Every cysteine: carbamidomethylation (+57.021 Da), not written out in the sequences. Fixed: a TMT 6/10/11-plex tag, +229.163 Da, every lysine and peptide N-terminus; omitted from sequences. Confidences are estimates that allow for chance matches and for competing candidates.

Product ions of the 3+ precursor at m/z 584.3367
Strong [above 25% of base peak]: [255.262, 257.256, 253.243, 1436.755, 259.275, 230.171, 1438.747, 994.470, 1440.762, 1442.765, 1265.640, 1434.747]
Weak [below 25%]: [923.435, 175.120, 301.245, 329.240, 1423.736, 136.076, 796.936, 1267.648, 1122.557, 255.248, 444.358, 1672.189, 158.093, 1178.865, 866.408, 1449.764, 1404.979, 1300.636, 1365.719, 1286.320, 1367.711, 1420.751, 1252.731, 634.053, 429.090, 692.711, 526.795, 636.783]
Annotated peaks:
| m/z | ion |
|---|---|
| 175.120 | y1 +R |
| 866.408 | y9 |
| 923.435 | y10 +G |
| 994.470 | y11 +A |
| 329.240 | b1 +V |
| 158.093 | y1-NH3 |
| 301.245 | a1 |
| 136.076 | Imm-Y |
| 230.171 | whole tag |
Proposed peptide: VAKAGGANYGTGAR (confidence 90%)
Mods: only the fixed ones
Molecular formula: C70[13C]8H129N21[15N]2O22
Precursor mass error: -0.5 ppm
Backbone bonds with an ion: 5 of 13
Species: Mytilus galloprovincialis
Neutral mass: 1749.988 Da
Residues the ladder does not order: A2-K3, G6-A13

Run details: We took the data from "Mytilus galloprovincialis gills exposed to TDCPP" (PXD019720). Species: Mytilus galloprovincialis. Sample details: run type: fraction series; material: gills; mixed conditions: control, solvent control (acetone) and TDCPP 10 µg/L at 7 and 28 days; extract: high pH reversed-phase peptide fraction; fraction: fraction 7. Digestion of the proteins employed trypsin. Instrument for these spectra: LTQ Orbitrap Elite.